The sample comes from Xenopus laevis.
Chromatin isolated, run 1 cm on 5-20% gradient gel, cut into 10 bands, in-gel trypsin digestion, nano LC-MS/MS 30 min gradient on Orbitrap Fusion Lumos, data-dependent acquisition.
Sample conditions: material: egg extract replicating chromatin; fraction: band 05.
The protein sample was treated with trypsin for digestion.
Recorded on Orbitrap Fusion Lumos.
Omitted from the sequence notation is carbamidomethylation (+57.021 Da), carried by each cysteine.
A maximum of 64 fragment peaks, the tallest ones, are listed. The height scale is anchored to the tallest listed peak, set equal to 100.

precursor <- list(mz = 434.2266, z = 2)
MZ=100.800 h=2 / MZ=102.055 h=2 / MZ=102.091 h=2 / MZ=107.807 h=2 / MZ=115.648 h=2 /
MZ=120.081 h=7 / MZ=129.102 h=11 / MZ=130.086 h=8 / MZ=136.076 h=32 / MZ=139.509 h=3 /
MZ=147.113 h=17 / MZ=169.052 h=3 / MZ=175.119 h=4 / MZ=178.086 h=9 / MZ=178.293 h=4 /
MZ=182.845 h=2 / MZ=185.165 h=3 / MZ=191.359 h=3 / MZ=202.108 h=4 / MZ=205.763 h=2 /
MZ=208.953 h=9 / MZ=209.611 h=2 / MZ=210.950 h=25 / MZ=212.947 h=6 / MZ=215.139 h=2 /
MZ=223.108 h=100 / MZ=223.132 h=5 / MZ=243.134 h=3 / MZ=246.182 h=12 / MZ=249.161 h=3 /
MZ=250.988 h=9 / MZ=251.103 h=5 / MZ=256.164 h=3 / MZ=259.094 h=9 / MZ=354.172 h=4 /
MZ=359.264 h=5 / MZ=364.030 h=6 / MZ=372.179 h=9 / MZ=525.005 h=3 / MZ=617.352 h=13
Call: SYEELVK 85%
Mods: none; Chemical formula: C39H62N8O14; Matched intensity: 64%; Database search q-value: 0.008; Neutral mass: 866.439 Da
Labelled peaks:
imm(E): 102.055
y1-H2O+: 129.102
y1-NH3+: 130.086
imm(Y): 136.076
y1+: 147.113
EL-CO internal: 215.139
a2+: 223.108
EL internal: 243.134
y2+: 246.182
b2+: 251.103
EE internal: 259.094
y3+: 359.264
EEL internal: 372.179
y5+: 617.352